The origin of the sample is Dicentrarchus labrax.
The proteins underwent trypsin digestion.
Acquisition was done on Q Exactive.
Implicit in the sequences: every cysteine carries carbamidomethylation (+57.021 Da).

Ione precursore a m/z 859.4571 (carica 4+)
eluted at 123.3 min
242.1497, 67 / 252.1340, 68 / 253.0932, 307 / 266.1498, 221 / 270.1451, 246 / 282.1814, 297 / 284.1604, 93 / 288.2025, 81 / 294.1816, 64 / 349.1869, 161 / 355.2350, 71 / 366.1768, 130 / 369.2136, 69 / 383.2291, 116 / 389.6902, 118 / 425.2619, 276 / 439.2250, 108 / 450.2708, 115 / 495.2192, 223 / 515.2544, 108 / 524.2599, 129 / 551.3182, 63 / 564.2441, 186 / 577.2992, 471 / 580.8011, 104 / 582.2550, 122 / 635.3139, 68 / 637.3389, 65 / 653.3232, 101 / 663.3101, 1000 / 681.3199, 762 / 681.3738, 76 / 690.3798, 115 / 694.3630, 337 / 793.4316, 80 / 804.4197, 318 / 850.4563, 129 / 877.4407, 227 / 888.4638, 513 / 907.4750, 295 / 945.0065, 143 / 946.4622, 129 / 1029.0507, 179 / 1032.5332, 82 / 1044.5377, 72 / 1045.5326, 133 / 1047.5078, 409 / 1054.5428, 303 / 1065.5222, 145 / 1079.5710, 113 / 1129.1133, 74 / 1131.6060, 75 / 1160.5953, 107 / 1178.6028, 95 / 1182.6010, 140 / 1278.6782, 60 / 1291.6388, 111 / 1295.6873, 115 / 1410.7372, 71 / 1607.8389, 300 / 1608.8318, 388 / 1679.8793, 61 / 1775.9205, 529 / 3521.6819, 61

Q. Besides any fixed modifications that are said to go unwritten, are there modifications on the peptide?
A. None to report.

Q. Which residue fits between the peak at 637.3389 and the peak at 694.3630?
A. The observed gap, 57.0241, agrees with the residue mass of glycine (G), 57.0215.

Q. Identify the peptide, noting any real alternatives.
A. DHLESVPVSTIVTPALPAPTNLQFGGVGPDHIR (confidence 0.99)

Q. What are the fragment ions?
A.
m/z 242.1497: LQ internal
m/z 252.1340: TPA-H2O internal
m/z 253.0932: b2
m/z 266.1498: PAP internal
m/z 270.1451: TPA internal
m/z 282.1814: PAL internal
m/z 284.1604: SVP internal
m/z 288.2025: y2
m/z 366.1768: b3
m/z 369.2136: VTPA internal
m/z 383.2291: SVPV internal
m/z 389.6902: b7²⁺
m/z 425.2619: y3
m/z 439.2250: b8²⁺
m/z 450.2708: PALPA internal
m/z 495.2192: b4
m/z 524.2599: b10-H2O²⁺
m/z 564.2441: b5-H2O
m/z 580.8011: b11-H2O²⁺
m/z 582.2550: b5
m/z 637.3389: y5
m/z 653.3232: a6
m/z 663.3101: b6-H2O
m/z 681.3199: b6
m/z 694.3630: y6
m/z 793.4316: y7
m/z 804.4197: y15²⁺
m/z 850.4563: y8
m/z 877.4407: b8
m/z 888.4638: y17²⁺
m/z 907.4750: y9
m/z 945.0065: y18²⁺
m/z 946.4622: b9-H2O
m/z 1029.0507: y20²⁺
m/z 1047.5078: b10-H2O
m/z 1054.5428: y10
m/z 1065.5222: b10
m/z 1079.5710: y21²⁺
m/z 1129.1133: y22²⁺
m/z 1160.5953: b11-H2O
m/z 1178.6028: b11
m/z 1182.6010: y11
m/z 1295.6873: y12
m/z 1607.8389: y15
m/z 1608.8318: y15 13C
m/z 1775.9205: y17